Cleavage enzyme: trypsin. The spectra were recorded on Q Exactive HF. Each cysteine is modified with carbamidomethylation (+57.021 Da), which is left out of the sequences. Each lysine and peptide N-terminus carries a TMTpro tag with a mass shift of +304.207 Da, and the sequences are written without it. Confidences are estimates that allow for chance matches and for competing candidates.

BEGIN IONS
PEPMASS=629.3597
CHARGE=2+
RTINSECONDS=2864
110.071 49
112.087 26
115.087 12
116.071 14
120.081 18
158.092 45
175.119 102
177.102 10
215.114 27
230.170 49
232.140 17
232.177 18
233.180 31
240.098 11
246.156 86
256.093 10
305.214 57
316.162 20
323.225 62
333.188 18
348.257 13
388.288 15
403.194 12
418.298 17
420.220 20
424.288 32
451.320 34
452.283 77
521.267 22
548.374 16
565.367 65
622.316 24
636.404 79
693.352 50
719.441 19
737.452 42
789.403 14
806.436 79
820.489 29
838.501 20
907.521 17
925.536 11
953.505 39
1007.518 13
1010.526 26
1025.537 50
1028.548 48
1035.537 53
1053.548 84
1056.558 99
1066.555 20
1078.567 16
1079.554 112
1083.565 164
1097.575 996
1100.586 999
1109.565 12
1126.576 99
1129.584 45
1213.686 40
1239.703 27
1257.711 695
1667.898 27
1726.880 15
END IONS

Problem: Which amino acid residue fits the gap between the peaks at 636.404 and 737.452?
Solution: Observed 101.048, residue mass 101.048, matched to threonine (T).

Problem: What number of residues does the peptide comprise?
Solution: Residues: 9.

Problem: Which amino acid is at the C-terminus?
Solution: R (arginine).

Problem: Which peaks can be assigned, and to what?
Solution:
m/z 175.119: y1 +R
m/z 232.140: y2 +G
m/z 333.188: y3 +T
m/z 420.220: y4 +S
m/z 521.267: y5 +T
m/z 622.316: y6 +T
m/z 693.352: y7 +A
m/z 806.436: y8 +L
m/z 452.283: b1 +F
m/z 565.367: b2 +L
m/z 636.404: b3 +A
m/z 737.452: b4 +T
m/z 838.501: b5 +T
m/z 925.536: b6 +S
m/z 158.092: y1-NH3
m/z 215.114: y2-NH3
m/z 316.162: y3-NH3
m/z 403.194: y4-NH3
m/z 789.403: y8-NH3
m/z 719.441: b4-H2O
m/z 820.489: b5-H2O
m/z 907.521: b6-H2O
m/z 424.288: a1
m/z 1257.711: parent
m/z 112.087: R-NH3 immonium
m/z 120.081: F immonium
m/z 305.214: cleaved tag

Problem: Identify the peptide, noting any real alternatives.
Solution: FLATTSTGR
Confidence in the match: firm, 99%

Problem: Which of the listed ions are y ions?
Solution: y1, y2, y3, y4, y5, y6, y7 and y8.

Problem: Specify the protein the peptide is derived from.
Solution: CACN subunit beta associated regulatory protein (Cbarp, F1MAS1), residues 118 to 126.

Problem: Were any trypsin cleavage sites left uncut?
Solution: Count: 0.